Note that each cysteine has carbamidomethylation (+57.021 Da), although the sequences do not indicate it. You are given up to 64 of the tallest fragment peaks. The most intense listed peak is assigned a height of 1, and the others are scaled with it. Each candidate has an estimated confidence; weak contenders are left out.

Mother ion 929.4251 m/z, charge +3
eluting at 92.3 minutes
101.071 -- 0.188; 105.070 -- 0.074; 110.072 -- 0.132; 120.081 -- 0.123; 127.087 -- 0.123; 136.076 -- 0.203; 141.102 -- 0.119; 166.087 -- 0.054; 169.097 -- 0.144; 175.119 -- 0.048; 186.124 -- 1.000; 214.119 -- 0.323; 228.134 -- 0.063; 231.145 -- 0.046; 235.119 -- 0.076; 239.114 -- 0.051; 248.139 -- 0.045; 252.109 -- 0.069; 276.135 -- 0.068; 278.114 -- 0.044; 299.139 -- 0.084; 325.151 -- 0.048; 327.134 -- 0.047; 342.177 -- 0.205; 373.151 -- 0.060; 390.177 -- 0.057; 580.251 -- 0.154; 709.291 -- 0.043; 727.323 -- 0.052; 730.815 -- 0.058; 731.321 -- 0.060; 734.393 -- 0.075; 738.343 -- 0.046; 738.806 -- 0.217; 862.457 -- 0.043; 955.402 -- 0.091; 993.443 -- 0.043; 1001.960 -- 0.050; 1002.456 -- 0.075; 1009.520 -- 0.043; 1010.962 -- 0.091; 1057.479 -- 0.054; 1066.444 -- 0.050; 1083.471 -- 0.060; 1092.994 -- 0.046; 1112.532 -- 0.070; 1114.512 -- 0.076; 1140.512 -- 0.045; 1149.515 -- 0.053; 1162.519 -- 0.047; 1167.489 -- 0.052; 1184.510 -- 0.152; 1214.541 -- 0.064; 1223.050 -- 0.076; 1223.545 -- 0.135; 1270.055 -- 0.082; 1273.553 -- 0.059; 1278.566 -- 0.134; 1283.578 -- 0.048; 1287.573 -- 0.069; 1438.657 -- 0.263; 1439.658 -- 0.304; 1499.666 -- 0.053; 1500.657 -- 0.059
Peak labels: 166.087 [y1] | 580.251 [y4] | 727.323 [y5] | 955.402 [y7] | 1083.471 [y8] | 1184.510 [y9] | 1283.578 [y10] | 1499.666 [y12] | 1010.962 [y17^2+] | 1149.515 [y19^2+] | 1223.050 [y20^2+] | 214.119 [b2] | 342.177 [b3] | 1066.444 [y8-NH3] | 1167.489 [y9-NH3] | 1001.960 [y17-H2O^2+] | 1002.456 [y17-NH3^2+] | 1140.512 [y19-H2O^2+] | 1214.541 [y20-NH3^2+] | 1278.566 [y21-NH3^2+] | 325.151 [b3-NH3] | 186.124 [a2] | 228.134 [int VQ] | 235.119 [int PH] | 239.114 [int HT] | 248.139 [int QF-CO] | 252.109 [int HN] | 276.135 [int QF] | 278.114 [int NY] | 390.177 [int QFN] | 101.071 [immonium Q] | 110.072 [immonium H] | 120.081 [immonium F] | 136.076 [immonium Y] | 1223.545 [y20^2+ isotope] | 1500.657 [y12 isotope]
Matches:
1) NVQFNYPHTSVTDVTQNNFHNYF, firm
Molecular formula: C126H172N34O39; Theoretical neutral mass: 2785.2521 Da; Precursor mass error: +0.5 ppm; Intensity explained: 63%; From protein: Inter-alpha-trypsin inhibitor heavy chain H2 (ITIH2, P19823); Organism: Homo sapiens; Observed mass: 2785.253 Da; Residues whose order the peaks leave open: N1-V2, N5-Y6, P7-V11, T12-D13, H20-Y22

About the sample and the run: The biological source of the sample is Homo sapiens. Sample details: extract: depleted plasma, basic reversed-phase peptide fraction; fraction: 4. Fragmentation technique: HCD.